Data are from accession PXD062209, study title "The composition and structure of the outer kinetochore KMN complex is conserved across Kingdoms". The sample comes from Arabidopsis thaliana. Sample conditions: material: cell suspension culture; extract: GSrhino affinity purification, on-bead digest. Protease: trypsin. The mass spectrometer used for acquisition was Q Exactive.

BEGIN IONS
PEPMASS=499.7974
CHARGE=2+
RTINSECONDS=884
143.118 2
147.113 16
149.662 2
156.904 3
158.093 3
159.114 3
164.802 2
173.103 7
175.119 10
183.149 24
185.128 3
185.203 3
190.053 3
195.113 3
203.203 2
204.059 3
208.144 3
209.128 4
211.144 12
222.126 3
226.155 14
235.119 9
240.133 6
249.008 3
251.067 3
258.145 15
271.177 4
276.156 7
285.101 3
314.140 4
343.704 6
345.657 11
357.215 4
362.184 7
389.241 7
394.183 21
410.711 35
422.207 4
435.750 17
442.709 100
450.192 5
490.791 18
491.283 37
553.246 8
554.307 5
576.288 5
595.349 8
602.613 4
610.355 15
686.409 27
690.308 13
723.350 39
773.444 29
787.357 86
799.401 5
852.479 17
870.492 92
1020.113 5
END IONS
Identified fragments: 147.11 = y1, 276.16 = y2, 389.24 = y3, 686.41 = y6, 343.70 = y6 2+, 773.44 = y7, 870.49 = y8, 435.75 = y8 2+, 226.16 = b2, 610.36 = b6, 852.48 = b8, 258.15 = y2-H2O, 208.14 = b2-H2O, 209.13 = b2-NH3, 490.79 = p-H2O 2+, 491.28 = p-NH3 2+, 595.35 = internal PSPTVI
What it could be:
1. KPSPTVIEK (prob. 99%)
Modified residues: none
Explained intensity: 41%
Bond coverage: 6 of 8
Order taken from the database: P4-V6
Probably mixed in: LPPHMM(+15.99)QK, charge 2, m/z 499.25; its peaks: 211.14 = b2, 422.21 = y3, 553.25 = y4, 690.31 = y5, 787.36 = y6